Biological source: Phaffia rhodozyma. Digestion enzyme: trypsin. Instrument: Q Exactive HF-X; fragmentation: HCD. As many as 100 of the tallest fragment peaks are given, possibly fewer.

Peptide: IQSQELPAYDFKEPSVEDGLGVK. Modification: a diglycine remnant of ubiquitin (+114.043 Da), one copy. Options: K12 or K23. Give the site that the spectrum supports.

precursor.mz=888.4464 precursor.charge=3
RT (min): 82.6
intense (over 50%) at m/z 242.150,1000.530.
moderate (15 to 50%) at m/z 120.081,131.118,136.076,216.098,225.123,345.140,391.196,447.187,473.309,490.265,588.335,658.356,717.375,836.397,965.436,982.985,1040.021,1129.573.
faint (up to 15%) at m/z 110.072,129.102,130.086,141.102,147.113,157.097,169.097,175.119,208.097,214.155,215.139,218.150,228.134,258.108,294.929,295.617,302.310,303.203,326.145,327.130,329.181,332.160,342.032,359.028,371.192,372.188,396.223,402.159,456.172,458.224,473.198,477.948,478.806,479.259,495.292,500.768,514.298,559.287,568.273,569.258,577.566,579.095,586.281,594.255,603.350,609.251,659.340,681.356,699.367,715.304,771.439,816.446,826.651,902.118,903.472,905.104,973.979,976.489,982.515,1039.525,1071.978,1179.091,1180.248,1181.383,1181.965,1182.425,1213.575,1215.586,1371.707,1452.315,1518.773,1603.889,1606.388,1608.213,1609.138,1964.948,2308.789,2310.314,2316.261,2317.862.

Checked against y5 at 473.309, y10 at 1000.530 and y11 at 1129.573: K12 fits, no fit for K23. The site is K12, that is, IQSQELPAYDFK[GG]EPSVEDGLGVK.

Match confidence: 0.99
Marked peaks: imm F 120.081, y1-H2O 129.102, y1-NH3 130.086, imm Y 136.076, int PA-CO 141.102, y1 147.113, int GV 157.097, int PA 169.097, a2 214.155, int QS 216.098, b2-NH3 225.123, int GLG 228.134, b2 242.150, int QE 258.108, y3 303.203, int SQE-H2O 327.130, b3 329.181, int PAY 332.160, int SQE 345.140, int QEL 371.192, int K[GG]E 372.188, int PAYD 447.187, int SQEL 458.224, int QSQE 473.198, y5 473.309, y10^2 500.768, b5-H2O 568.273, b5-NH3 569.258, b5 586.281, y6 588.335, int PAYDF 594.255, b6-H2O 681.356, b6 699.367, y7 717.375, y8 816.446, int PAYDFK[GG] 836.397, y9 903.472, b16^2 973.979, y10-H2O 982.515, y17^2 982.985, y10 1000.530, y18^2 1039.525, y11 1129.573, y12 1371.707, y13 1518.773, y17 1964.948